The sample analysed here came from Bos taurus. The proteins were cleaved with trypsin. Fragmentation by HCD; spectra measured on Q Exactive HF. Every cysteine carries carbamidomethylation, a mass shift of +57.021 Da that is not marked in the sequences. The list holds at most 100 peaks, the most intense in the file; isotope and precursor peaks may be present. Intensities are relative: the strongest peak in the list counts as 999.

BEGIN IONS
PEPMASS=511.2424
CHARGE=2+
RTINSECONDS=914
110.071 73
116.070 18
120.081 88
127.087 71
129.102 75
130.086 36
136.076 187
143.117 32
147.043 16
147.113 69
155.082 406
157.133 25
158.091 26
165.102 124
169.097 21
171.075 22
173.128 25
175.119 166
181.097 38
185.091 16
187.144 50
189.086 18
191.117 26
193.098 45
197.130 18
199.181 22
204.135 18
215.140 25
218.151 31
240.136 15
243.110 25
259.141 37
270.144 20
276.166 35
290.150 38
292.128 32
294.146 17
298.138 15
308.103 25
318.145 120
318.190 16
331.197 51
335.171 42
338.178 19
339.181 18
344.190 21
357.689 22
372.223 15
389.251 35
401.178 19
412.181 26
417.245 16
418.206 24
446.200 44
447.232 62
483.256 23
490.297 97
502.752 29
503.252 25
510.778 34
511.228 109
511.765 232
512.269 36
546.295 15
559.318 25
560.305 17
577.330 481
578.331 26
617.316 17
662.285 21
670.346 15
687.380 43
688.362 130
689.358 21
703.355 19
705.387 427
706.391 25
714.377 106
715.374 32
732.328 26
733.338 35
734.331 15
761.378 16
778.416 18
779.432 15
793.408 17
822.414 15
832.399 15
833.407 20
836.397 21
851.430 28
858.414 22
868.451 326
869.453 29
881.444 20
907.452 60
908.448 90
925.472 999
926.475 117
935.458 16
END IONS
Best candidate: FCPAENVGK
Reliability: 90%
Formula: C44H68N12O14S
Calculated mass: 1020.4699 Da
Precursor error: +0.4 ppm
Intensity explained: 8%
Backbone bonds with an ion: 6 of 8
From protein: Mitochondrial-processing peptidase subunit alpha (PMPCA, Q0P5M8)
Residues: 224-232
Species: Bos taurus
Residues the ladder does not order: F1-C2, N6-V7
Annotated peaks: {"147.113": "y1 +K", "204.135": "y2 +G", "417.245": "y4 +NV", "546.295": "y5 +E", "617.316": "y6 +A", "714.377": "y7 +P", "357.689": "y7^2", "308.103": "b2 +FC", "129.102": "y1-H2O", "130.086": "y1-NH3", "120.081": "imm. F", "715.374": "y7 M+1"}